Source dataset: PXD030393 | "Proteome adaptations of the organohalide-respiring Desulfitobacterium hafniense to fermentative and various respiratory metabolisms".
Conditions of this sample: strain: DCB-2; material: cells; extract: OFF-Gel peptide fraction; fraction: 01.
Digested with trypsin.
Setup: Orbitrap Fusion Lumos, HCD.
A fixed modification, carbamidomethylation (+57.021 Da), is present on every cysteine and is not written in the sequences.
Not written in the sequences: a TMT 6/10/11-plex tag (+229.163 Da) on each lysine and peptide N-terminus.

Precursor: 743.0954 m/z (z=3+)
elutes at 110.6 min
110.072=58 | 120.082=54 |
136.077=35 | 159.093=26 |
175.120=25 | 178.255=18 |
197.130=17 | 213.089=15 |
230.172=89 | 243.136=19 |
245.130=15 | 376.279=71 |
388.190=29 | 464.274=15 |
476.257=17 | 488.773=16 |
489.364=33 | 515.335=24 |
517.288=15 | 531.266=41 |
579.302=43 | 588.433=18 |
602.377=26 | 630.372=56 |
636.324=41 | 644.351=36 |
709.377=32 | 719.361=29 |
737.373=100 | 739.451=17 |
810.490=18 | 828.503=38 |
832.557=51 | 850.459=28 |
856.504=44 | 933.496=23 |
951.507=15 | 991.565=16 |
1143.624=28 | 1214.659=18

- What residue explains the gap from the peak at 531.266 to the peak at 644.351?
  The gap equals 113.085 and corresponds to leucine or isoleucine (L/I), which has a residue mass of 113.084.

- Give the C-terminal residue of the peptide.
  Lysine, written K.

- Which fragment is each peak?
  376.279	y1 +K
489.364	y2 +L
588.433	y3 +V
832.557	y5 +PF
531.266	b3 +DAD
644.351	b4 +I
856.504	b6 +VI
110.072	imm. H
120.082	imm. F
159.093	imm. W
230.172	tag ion

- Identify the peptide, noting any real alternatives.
  DADIVIWSEHPFVLK
Confidence: firm

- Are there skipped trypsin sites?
  No, none.